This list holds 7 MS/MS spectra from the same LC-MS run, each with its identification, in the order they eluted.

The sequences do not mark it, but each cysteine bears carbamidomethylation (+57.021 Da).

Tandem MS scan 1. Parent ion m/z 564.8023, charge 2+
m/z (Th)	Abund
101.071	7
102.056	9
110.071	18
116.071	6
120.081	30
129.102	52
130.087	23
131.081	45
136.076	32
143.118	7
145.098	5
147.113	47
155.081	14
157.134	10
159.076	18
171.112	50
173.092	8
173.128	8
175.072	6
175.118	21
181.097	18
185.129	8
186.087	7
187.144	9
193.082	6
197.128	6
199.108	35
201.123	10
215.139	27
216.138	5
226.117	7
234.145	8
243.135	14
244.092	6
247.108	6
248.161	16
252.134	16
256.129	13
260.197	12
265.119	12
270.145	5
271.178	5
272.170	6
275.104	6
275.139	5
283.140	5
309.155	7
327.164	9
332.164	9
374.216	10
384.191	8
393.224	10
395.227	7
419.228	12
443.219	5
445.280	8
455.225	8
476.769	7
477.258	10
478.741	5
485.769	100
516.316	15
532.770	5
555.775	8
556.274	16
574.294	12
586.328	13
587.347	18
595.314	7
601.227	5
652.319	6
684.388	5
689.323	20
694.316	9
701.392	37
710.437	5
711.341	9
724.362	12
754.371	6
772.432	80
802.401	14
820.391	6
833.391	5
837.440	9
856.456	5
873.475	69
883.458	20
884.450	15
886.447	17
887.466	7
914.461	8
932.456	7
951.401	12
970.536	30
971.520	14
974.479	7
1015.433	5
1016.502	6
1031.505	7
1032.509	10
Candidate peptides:
* SAPTANAANALK - 99%
Monoisotopic mass: 1127.5935 Da
Error: -3.0 ppm
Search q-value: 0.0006
Order not fixed by the main ion series: S1-A2, N9-A10
Annotated peaks:
- 129.10: y1-H2O
- 130.09: y1-NH3
- 131.08: a2
- 147.11: y1
- 159.08: b2
- 252.13: internal APT-H2O
- 256.13: b3
- 260.20: y2
- 270.15: internal APT
- 384.19: internal PTAN
- 445.28: y4
- 455.23: internal PTANA
- 476.77: y10-H2O++
- 477.26: y10-NH3++
- 485.77: y10++
- 516.32: y5
- 587.35: y6
- 701.39: y7
- 772.43: y8
- 856.46: y9-NH3
- 873.48: y9
- 970.54: y10

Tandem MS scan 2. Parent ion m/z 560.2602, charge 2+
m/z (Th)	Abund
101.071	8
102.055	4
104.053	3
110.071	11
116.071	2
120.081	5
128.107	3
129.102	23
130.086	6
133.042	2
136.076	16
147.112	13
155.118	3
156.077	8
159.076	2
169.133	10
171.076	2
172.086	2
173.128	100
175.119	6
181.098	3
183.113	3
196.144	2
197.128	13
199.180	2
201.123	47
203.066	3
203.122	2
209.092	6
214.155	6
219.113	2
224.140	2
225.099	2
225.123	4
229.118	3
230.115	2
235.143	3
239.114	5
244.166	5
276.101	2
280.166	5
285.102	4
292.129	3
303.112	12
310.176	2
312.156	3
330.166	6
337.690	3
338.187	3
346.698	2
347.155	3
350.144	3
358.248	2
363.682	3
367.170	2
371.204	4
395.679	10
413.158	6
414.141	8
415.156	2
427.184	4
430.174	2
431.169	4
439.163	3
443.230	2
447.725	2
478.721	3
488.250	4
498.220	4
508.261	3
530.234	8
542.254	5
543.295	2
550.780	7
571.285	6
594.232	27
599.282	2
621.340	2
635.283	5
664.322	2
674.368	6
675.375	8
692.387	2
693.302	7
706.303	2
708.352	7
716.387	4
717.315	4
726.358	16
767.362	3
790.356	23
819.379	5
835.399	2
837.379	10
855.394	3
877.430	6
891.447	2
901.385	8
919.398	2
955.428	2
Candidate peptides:
* TVEPVYQM[+15.9949]H - 99%
Monoisotopic mass: 1118.5066 Da
Error: -0.7 ppm
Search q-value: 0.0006
Order not fixed by the main ion series: T1-V2
Annotated peaks:
- 101.07: imm. Q
- 102.06: imm. E
- 104.05: imm. M
- 110.07: imm. H
- 136.08: imm. Y
- 156.08: y1
- 169.13: internal PV-CO
- 173.13: a2
- 183.11: b2-H2O
- 197.13: internal PV
- 201.12: b2
- 229.12: internal VE
- 239.11: y2-CH4SO
- 276.10: internal QM[+15.9949]
- 285.10: y2-H2O
- 292.13: internal YQ
- 303.11: y2
- 312.16: b3-H2O
- 330.17: b3
- 347.16: y5++
- 363.68: y6-CH4SO++
- 367.17: y3-CH4SO
- 395.68: y6++
- 413.16: y3-H2O
- 414.14: y3-NH3
- 431.17: y3
- 439.16: internal YQM[+15.9949]
- 488.25: internal PVYQ
- 530.23: y4-CH4SO
- 594.23: y4
- 635.28: internal PVYQM[+15.9949]
- 693.30: y5
- 726.36: y6-CH4SO
- 790.36: y6
- 855.39: y7-CH4SO
- 901.39: y7-H2O
- 919.40: y7

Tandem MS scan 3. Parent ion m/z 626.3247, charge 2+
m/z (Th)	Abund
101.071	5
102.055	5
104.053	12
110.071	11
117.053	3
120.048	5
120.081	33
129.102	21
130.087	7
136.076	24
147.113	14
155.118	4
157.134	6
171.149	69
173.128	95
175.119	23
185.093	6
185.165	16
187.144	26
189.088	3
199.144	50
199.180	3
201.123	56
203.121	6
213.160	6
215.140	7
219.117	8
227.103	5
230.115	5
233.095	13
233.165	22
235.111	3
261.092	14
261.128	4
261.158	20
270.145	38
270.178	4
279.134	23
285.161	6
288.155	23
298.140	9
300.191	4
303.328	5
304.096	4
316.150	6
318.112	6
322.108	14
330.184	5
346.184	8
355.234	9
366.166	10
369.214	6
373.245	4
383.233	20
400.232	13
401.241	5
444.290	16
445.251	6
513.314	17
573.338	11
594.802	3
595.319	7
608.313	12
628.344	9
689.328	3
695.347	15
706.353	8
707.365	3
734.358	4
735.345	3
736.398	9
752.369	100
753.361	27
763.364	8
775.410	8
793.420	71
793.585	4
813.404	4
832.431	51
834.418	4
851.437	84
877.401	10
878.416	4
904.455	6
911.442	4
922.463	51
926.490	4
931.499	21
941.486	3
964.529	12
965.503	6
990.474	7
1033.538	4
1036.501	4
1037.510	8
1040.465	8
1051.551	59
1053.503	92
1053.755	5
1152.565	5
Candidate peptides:
* VVMEGYEGLVR - 99%
Monoisotopic mass: 1250.6329 Da
Error: +1.5 ppm
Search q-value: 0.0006
Order not fixed by the main ion series: G8-V10
Annotated peaks:
- 102.06: imm. E
- 104.05: imm. M
- 136.08: imm. Y
- 171.15: a2
- 175.12: y1
- 199.14: b2
- 318.11: internal MEG
- 330.18: b3
- 444.29: y4
- 573.34: y5
- 736.40: y6
- 775.41: y7-H2O
- 793.42: y7
- 904.46: y8-H2O
- 922.46: y8
- 1053.50: y9
- 1152.57: y10

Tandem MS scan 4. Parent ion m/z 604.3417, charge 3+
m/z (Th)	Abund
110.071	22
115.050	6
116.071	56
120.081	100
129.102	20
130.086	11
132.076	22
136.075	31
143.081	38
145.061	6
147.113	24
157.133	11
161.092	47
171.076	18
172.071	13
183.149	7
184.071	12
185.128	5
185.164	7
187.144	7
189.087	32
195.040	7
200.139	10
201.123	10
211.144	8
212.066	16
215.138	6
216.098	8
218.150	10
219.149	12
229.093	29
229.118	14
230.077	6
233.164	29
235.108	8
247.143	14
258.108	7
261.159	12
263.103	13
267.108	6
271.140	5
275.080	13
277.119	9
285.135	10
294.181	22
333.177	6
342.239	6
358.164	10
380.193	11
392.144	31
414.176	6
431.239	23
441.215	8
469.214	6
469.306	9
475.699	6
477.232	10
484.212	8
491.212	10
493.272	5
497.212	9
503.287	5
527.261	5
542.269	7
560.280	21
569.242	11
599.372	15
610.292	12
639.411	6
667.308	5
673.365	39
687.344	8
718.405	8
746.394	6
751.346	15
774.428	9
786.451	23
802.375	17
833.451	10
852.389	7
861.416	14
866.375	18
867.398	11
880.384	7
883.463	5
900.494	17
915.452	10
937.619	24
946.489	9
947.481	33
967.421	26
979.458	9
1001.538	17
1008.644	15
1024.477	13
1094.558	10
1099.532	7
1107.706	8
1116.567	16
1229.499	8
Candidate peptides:
* NCSTAGLVAPLKPLIEK - 90%
Monoisotopic mass: 1810.0023 Da
Error: +0.6 ppm
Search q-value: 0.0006
Order not fixed by the main ion series: N1-C2, S3-A5, G6-L7, P10-K12, P13-E16
Annotated peaks:
- 129.10: y1-H2O
- 130.09: y1-NH3
- 147.11: y1
- 275.08: b2
- 469.31: y8++
- 599.37: y5
- 639.41: y12++
- 1008.64: y9
- 1107.71: y10

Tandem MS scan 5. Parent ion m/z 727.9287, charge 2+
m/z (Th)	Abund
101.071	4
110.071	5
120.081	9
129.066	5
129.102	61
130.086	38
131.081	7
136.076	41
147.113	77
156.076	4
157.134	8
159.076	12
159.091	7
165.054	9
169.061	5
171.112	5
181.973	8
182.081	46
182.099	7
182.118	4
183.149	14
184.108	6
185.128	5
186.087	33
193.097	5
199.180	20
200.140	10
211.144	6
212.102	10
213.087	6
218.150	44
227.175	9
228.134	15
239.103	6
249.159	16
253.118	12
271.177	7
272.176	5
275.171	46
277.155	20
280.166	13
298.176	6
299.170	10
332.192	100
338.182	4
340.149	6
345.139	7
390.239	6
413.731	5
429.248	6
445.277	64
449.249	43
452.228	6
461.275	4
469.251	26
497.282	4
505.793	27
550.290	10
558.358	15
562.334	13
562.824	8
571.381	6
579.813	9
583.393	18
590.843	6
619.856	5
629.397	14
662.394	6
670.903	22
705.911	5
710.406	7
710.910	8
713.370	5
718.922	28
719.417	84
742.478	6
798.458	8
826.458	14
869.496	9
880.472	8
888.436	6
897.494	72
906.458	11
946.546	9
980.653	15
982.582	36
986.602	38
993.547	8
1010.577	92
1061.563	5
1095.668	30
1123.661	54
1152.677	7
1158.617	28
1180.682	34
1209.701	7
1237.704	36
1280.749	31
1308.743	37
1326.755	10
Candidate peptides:
* NPTRPFLAILGGAK - 99%
Monoisotopic mass: 1453.8405 Da
Error: +1.6 ppm
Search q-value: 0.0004
Order not fixed by the main ion series: T3-R4, P5-F6
Annotated peaks:
- 101.07: internal GA-CO
- 120.08: imm. F
- 129.07: internal GA
- 129.10: y1-H2O
- 130.09: y1-NH3
- 147.11: y1
- 157.13: internal LA-CO
- 171.11: internal LG
- 184.11: a2
- 185.13: internal LA
- 186.09: internal GGA
- 199.18: internal IL-CO
- 200.14: y2-H2O
- 212.10: b2
- 218.15: y2
- 227.18: internal IL
- 228.13: internal LGG
- 275.17: y3
- 299.17: internal LGGA
- 332.19: y4
- 413.73: b7++
- 429.25: internal PFLA
- 445.28: y5
- 449.25: b8++
- 452.23: b4-NH3
- 469.25: b4
- 497.28: b9-NH3++
- 505.79: b9++
- 558.36: y6
- 562.33: b10++
- 590.84: b11++
- 629.40: y7
- 662.39: y13-NH3++
- 670.90: y13++
- 713.37: b6
- 718.92: p-H2O++
- 719.42: p-NH3++
- 742.48: y8
- 798.46: a7
- 826.46: b7
- 869.50: a8
- 880.47: b8-NH3
- 897.49: b8
- 982.58: a9
- 986.60: y10
- 993.55: b9-NH3
- 1010.58: b9
- 1095.67: a10
- 1123.66: b10
- 1180.68: b11
- 1209.70: a12
- 1237.70: b12
- 1280.75: a13
- 1308.74: b13

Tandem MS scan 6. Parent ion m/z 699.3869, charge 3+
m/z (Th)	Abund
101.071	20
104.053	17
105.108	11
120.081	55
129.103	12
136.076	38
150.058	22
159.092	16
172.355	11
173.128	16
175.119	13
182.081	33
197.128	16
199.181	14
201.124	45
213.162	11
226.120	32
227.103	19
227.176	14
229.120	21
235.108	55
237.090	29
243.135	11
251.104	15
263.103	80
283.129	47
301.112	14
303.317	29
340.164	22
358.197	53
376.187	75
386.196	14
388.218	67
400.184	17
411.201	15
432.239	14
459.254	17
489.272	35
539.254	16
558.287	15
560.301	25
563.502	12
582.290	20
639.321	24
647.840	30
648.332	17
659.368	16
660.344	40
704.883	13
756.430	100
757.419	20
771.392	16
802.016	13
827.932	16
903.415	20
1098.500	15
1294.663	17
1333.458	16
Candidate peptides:
* DFILISLPQNAQPVTAPGSK - 90%
Monoisotopic mass: 2095.1314 Da
Error: +3.6 ppm
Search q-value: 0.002
Order not fixed by the main ion series: D1-F2, I5-L7, P8-Q12, P17-K20
Annotated peaks:
- 101.07: imm. Q
- 120.08: imm. F
- 129.10: y1-H2O
- 226.12: internal APG
- 235.11: a2
- 263.10: b2
- 376.19: b3
- 388.22: y4
- 411.20: internal PQNA
- 459.25: y5
- 489.27: b4
- 539.25: internal PQNAQ
- 560.30: y6
- 639.32: y13-NH3++
- 647.84: y13++
- 659.37: y7
- 756.43: y8
- 1294.66: y13

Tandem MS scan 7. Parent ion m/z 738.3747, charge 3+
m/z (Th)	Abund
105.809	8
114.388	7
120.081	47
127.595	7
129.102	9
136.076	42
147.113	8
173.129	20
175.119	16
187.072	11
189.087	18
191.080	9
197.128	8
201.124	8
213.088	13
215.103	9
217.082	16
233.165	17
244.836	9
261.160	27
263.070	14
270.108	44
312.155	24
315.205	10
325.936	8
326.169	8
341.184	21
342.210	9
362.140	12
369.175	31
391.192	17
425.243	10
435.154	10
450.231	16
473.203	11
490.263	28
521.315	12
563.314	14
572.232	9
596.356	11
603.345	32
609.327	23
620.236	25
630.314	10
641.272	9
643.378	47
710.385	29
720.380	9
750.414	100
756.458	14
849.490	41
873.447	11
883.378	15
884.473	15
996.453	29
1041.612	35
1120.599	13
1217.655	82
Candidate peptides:
* GEADQAPDVIPGDVVFIVSER - 99%
Monoisotopic mass: 2212.1012 Da
Error: +0.5 ppm
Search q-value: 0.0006
Order not fixed by the main ion series: G1-E2, A3-A6, P7-V9, G12-V14, S19-E20
Annotated peaks:
- 120.08: imm. F
- 175.12: y1
- 187.07: b2
- 189.09: internal SE-CO
- 213.09: internal PD
- 215.10: internal DV
- 217.08: internal SE
- 233.17: internal FI-CO
- 261.16: internal FI
- 270.11: internal PGD
- 312.16: internal PDV
- 369.18: internal PGDV
- 391.19: y3
- 425.24: y7++
- 490.26: y4
- 572.23: b6
- 603.35: y5
- 609.33: y11++
- 750.41: y6
- 849.49: y7
- 883.38: b9
- 996.45: b10
- 1120.60: y10
- 1217.66: y11

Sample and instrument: The digestion used trypsin. The data were collected using HCD fragmentation.